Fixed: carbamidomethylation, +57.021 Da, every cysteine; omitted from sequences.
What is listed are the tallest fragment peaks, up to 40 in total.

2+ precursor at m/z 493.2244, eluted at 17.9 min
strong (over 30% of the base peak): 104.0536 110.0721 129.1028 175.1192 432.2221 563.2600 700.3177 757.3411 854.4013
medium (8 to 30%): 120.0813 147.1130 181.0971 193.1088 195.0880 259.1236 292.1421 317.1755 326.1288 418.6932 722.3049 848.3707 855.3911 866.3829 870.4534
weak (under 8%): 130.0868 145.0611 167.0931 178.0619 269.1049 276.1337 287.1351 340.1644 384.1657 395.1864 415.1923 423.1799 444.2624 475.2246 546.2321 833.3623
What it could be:
1. MPGHMGAER	0.99
Molecular formula: C39H64N14O12S2
Calculated mass: 984.4270 Da
Precursor mass error: +7.4 ppm
Matched intensity: 75%
From protein: Large ribosomal subunit protein uL3 (rplC, A0AA87NT12)
Fragment assignments: M immonium 104.0536, H immonium 110.0721, internal-GH-CO 167.0931, y1 175.1192, internal-GH 195.0880, internal-HM 269.1049, y2-NH3 287.1351, internal-PGH 292.1421, internal-GHM 326.1288, a4 395.1864, y4-NH3 415.1923, y8-H2O^2 418.6932, b4 423.1799, y4 432.2221, y5-NH3 546.2321, y5 563.2600, y6 700.3177, y7 757.3411, y8 854.4013

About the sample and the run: The sample: material: cell pellet. The proteins underwent trypsin digestion. Instrument | Q Exactive.